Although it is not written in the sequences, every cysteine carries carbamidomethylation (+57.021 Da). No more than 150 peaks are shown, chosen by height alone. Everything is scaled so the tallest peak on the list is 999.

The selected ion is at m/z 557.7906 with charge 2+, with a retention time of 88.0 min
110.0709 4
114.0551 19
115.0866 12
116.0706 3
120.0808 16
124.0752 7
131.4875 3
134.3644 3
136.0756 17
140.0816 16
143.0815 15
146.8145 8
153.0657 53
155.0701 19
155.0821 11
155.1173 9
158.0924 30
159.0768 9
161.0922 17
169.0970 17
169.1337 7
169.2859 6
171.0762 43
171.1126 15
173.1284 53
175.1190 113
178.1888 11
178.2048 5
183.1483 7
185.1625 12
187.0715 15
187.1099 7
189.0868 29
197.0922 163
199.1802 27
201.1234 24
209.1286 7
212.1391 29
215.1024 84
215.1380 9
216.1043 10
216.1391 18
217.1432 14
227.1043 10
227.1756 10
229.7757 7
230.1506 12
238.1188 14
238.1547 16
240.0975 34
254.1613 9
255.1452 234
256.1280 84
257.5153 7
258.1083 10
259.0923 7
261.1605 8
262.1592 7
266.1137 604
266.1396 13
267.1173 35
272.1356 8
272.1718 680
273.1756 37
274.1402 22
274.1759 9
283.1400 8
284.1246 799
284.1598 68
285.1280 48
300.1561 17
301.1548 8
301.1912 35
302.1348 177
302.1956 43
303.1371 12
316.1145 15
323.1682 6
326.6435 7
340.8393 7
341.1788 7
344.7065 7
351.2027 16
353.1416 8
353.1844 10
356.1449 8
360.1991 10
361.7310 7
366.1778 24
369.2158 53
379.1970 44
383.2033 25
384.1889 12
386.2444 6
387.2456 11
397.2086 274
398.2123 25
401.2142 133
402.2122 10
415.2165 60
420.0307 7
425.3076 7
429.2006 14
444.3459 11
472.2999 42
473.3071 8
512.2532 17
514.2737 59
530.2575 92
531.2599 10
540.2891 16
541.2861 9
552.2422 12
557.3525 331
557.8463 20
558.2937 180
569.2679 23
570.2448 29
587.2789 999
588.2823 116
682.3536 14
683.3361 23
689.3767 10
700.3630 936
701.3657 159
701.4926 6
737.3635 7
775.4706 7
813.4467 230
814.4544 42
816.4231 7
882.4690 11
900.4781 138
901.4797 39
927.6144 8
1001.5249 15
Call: (ac)-ATSILGEEPR - 0.50 / (ac)-ATSLLGEEPR - 0.50
I/L variants: identical fragment masses.
Peaks accounted for (best match):
114.0551	b1
158.0924	y1-17
159.0768	GE-28 internal
161.0922	TS-28 internal
171.0762	TS-18 internal
171.1126	LG internal
173.1284	SI-28 internal
175.1190	y1
187.0715	GE internal
187.1099	a2
189.0868	TS internal
197.0922	b2-18
199.1802	IL-28 internal
201.1234	SI internal
215.1024	b2
216.1043	b2+i
227.1043	EP internal
227.1756	IL internal
254.1613	y2-18
255.1452	y2-17
259.0923	EE internal
272.1718	y2
273.1756	y2+i
274.1402	a3
274.1759	y2+2i
284.1246	b3-18
285.1280	b3-18+i
300.1561	LGE internal
302.1348	b3
303.1371	b3+i
316.1145	GEE internal
356.1449	EEP internal
383.2033	y3-18
384.1889	y3-17
397.2086	b4-18
398.2123	b4-18+i
401.2142	y3
415.2165	b4
429.2006	LGEE internal
530.2575	y4
531.2599	y4+i
569.2679	y5-18
587.2789	y5
588.2823	y5+i
682.3536	y6-18
683.3361	y6-17
700.3630	y6
701.3657	y6+i
813.4467	y7
814.4544	y7+i
882.4690	y8-18
900.4781	y8
901.4797	y8+i
1001.5249	y9

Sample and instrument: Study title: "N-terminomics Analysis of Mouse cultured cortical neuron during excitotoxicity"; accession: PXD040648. The sample was obtained from Mus musculus. Recorded for this sample: strain: C57BL/6; material: primary cortical neurons (embryonic, 7 days in vitro); medium: neurobasal medium with B27; extract: N-terminal peptide enrichment (TAILS); fraction: fraction 1. The digesting enzyme was trypsin. Fragment spectra were generated by HCD and measured on LTQ Orbitrap.